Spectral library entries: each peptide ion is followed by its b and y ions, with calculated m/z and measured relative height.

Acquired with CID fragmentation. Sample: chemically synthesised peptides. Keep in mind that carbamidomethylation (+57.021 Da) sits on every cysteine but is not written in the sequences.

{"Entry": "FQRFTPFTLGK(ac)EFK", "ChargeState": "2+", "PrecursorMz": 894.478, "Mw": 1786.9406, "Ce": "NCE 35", "m_z": [276.134, 294.181, 423.224, 432.235, 506.279, 554.805, 569.806, 579.304, 593.329, 598.317, 605.329, 650.351, 678.864, 680.352, 683.369, 747.891, 756.914, 763.435, 777.404, 820.943, 821.425, 864.483, 924.473, 1011.551, 1025.520, 1108.604, 1138.604, 1195.626, 1209.651, 1356.720, 1365.731, 1494.774, 1512.821, 1640.880, 1641.842], "intensity": [4, 16, 11, 10, 2, 2, 2, 12, 21, 7, 3, 65, 5, 57, 7, 12, 17, 38, 9, 12, 24, 39, 28, 4, 28, 100, 87, 19, 23, 23, 46, 88, 5, 3, 26], "ion": ["b2", "y2", "y3", "b3", "y8²⁺", "y9²⁺", "b9²⁺", "b4", "y4", "b10²⁺", "y10²⁺", "y5", "y11²⁺", "b5", "b11²⁺", "b12²⁺", "y12²⁺", "y6", "b6", "y13²⁺", "b13²⁺", "y7", "b7", "y8", "b8", "y9", "b9", "b10", "y10", "y11", "b11", "b12", "y12", "y13", "b13"]}

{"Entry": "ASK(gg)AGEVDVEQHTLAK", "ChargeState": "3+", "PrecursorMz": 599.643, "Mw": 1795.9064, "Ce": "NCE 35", "m_z": [201.111, 216.644, 218.150, 285.174, 329.661, 331.234, 349.203, 401.214, 413.725, 432.282, 436.709, 463.259, 472.251, 486.243, 520.772, 529.273, 550.765, 569.341, 570.306, 634.828, 658.315, 663.338, 683.323, 697.399, 698.857, 733.847, 757.384, 790.389, 819.926, 825.908, 826.442, 863.442, 872.411, 925.510, 971.479, 1040.537, 1100.522], "intensity": [1, 1, 3, 2, 2, 5, 3, 20, 3, 10, 3, 44, 18, 2, 12, 4, 9, 19, 26, 5, 8, 59, 4, 13, 100, 3, 5, 9, 43, 8, 31, 5, 11, 6, 2, 6, 2], "ion": ["b3²⁺", "y4²⁺", "y2", "y5²⁺", "b6²⁺", "y3", "y6²⁺", "b3", "y7²⁺", "y4", "b8²⁺", "y8²⁺", "b4", "b9²⁺", "y9²⁺", "b5", "b10²⁺", "y5", "y10²⁺", "y11²⁺", "b6", "y12²⁺", "b12²⁺", "y6", "y13²⁺", "b13²⁺", "b7", "b14²⁺", "y14²⁺", "b15²⁺", "y7", "y15²⁺", "b8", "y8", "b9", "y9", "b10"]}

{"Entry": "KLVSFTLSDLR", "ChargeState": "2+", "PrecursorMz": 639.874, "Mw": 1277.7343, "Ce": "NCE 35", "m_z": [242.186, 288.203, 338.705, 341.255, 395.247, 403.230, 428.287, 438.763, 490.262, 519.285, 552.819, 575.355, 603.346, 676.403, 704.394, 789.487, 851.462, 938.494, 991.546, 1037.563, 1104.630, 1150.647], "intensity": [3, 80, 1, 3, 2, 1, 4, 2, 4, 2, 1, 10, 9, 3, 17, 4, 15, 25, 100, 26, 5, 12], "ion": ["b2", "y2", "b6²⁺", "b3", "b7²⁺", "y3", "b4", "b8²⁺", "y4", "y9²⁺", "b10²⁺", "b5", "y5", "b6", "y6", "b7", "y7", "y8", "b9", "y9", "b10", "y10"]}

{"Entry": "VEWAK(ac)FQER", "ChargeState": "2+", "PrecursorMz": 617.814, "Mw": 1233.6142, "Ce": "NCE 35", "m_z": [229.118, 304.162, 415.198, 432.220, 486.235, 503.759, 568.280, 579.289, 656.340, 749.394, 803.409, 820.431, 931.467, 1006.510, 1060.510], "intensity": [7, 10, 10, 12, 10, 100, 3, 36, 19, 22, 10, 23, 10, 26, 6], "ion": ["b2", "y2", "b3", "y3", "b4", "y7²⁺", "y8²⁺", "y4", "b5", "y5", "b6", "y6", "b7", "y7", "b8"]}

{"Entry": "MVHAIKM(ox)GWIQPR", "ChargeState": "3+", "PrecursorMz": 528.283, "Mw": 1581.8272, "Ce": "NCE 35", "m_z": [231.116, 272.172, 350.200, 368.175, 400.230, 439.212, 513.314, 516.276, 552.296, 572.818, 592.309, 608.337, 656.339, 676.866, 680.391, 699.394, 726.401, 756.415, 903.451], "intensity": [7, 7, 11, 29, 18, 14, 36, 68, 14, 29, 7, 100, 7, 79, 7, 7, 14, 11, 4], "ion": ["b2", "y2", "y5²⁺", "b3", "y3", "b4", "y4", "y8²⁺", "b5", "y9²⁺", "b10²⁺", "y10²⁺", "b11²⁺", "y11²⁺", "b6", "y5", "y12²⁺", "y6", "y7"]}

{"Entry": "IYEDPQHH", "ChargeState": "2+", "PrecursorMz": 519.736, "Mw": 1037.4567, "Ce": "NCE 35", "m_z": [156.077, 277.155, 293.136, 381.662, 406.197, 421.194, 442.201, 463.194, 633.274, 746.336, 762.317, 883.394, 925.380], "intensity": [6, 52, 16, 9, 27, 5, 40, 73, 44, 2, 100, 6, 26], "ion": ["y1", "b2", "y2", "y6²⁺", "b3", "y3", "b7²⁺", "y7²⁺", "y5", "b6", "y6", "b7", "y7"]}

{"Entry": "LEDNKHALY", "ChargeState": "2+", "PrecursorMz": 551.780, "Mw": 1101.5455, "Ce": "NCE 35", "m_z": [182.081, 243.134, 295.165, 358.161, 366.202, 369.182, 373.203, 404.701, 430.717, 461.243, 472.204, 495.238, 503.261, 600.299, 631.356, 737.358, 745.399, 808.395, 860.426, 921.479, 989.469], "intensity": [7, 13, 10, 4, 2, 3, 2, 28, 17, 100, 2, 8, 5, 2, 3, 2, 6, 25, 22, 8, 2], "ion": ["y1", "b2", "y2", "b3", "y3", "b6²⁺", "y6²⁺", "b7²⁺", "y7²⁺", "b8²⁺", "b4", "y8²⁺", "y4", "b5", "y5", "b6", "y6", "b7", "y7", "b8", "y8"]}